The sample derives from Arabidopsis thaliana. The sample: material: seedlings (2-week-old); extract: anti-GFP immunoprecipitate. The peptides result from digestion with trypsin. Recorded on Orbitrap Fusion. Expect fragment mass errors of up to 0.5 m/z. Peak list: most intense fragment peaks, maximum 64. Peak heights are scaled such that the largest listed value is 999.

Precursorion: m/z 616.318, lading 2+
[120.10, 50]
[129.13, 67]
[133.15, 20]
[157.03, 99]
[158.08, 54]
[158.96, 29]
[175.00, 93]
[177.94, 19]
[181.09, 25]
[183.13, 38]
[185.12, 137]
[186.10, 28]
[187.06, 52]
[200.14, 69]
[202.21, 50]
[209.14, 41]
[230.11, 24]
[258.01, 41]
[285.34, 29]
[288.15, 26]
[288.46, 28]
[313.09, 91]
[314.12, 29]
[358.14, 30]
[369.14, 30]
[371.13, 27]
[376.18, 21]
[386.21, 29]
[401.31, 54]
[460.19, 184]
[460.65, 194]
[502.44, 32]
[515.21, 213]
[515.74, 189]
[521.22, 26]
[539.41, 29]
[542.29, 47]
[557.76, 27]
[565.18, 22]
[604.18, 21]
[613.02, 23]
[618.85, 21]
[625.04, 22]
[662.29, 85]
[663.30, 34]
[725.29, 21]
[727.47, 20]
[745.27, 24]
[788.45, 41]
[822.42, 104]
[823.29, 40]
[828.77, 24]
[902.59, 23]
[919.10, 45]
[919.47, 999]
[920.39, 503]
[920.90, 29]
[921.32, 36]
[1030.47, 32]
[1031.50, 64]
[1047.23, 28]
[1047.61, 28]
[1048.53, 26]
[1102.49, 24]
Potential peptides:
#1 LAQPC[Carbamidomethyl]C[Carbamidomethyl]TLIR - confident, 99%
Monoisotopic mass: 1230.6213 Da
Share of listed intensity explained: 60%
Bonds covered: 8 of 9
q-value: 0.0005
Order taken from the database: L1-A2
Annotated peaks: 157.03 is a2 or y1-18, 175.00 is y1, 185.12 is b2, 288.15 is y2, 313.09 is b3, 401.31 is y3, 460.65 is y7^2+, 502.44 is y4, 515.21 is y8-18^2+, 662.29 is y5, 663.30 is y5 iso1, 822.42 is y6, 823.29 is y6 iso1, 919.47 is y7, 920.39 is y7 iso1, 1030.47 is y8-17, 1047.61 is y8